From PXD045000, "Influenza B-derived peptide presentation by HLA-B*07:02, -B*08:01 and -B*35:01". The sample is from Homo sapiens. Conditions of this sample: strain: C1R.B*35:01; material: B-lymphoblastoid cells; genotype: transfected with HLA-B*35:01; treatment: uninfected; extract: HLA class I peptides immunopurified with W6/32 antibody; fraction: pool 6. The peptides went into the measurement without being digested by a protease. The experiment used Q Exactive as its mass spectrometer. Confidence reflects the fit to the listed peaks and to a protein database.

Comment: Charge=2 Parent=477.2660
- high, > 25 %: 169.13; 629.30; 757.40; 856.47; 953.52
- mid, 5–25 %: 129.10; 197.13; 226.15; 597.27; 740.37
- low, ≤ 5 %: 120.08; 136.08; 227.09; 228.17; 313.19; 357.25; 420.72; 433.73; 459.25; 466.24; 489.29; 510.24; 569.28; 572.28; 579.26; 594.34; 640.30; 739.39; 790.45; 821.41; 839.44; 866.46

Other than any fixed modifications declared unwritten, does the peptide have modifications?
Negative.

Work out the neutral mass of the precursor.
Mass (neutral) 952.517 Da, computed as (m/z − 1.00728) × 2.

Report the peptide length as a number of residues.
The peptide is 8 residues long.

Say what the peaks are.
| m/z | ion |
|---|---|
| 572.28 | y4 |
| 629.30 | y5 +G |
| 757.40 | y6 +K |
| 856.47 | y7 +V |
| 197.13 | b2 +PV |
| 739.39 | y6-H2O |
| 740.37 | y6-NH3 |
| 839.44 | y7-NH3 |
| 169.13 | a2 |
| 953.52 | precursor |
| 228.17 | internal VK |
| 489.29 | internal KGFR |
| 120.08 | imm F |
| 136.08 | imm Y |

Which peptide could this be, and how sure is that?
1. PVKGFRSY [99%]

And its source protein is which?
DNA topoisomerase 2-alpha (TOP2A, P11388), residues 263 to 270.

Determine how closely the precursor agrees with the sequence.
The mass error is +4.6 ppm, as the calculated m/z is 477.2638.